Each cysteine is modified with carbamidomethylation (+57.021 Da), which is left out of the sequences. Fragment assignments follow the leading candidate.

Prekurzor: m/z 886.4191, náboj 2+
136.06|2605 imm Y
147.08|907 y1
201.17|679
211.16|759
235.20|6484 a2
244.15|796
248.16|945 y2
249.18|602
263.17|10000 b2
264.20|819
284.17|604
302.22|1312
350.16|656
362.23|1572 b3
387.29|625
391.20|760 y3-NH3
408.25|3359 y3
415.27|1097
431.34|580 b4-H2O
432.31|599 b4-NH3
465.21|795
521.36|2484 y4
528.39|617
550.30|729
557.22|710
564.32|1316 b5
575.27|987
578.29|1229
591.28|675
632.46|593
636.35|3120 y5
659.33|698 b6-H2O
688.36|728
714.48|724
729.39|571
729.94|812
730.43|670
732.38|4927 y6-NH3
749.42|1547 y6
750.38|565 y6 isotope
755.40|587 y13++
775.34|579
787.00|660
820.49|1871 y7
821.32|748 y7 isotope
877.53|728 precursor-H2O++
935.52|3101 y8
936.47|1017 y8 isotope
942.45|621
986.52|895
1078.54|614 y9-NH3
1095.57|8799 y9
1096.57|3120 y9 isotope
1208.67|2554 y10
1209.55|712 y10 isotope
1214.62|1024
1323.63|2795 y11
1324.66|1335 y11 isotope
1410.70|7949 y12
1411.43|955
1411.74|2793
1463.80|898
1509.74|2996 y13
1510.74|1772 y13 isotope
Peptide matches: {"VYVSDICDALDICTK": "99%"}
Bonds covered: 13 of 14
Protein: Nitrogen regulatory protein P-II (Nmar_1317, A9A2H4)
Protein's organism: Nitrosopumilus maritimus
Measured neutral mass: 1770.824 Da
Residues whose order the peaks leave open: V1-Y2

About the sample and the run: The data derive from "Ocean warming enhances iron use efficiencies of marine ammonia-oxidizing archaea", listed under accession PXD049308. The sample comes from Nitrosopumilus maritimus SCM1. Cleaved with trypsin. The data come from Orbitrap Fusion. MS2 resolution: low (0.5 m/z tolerance).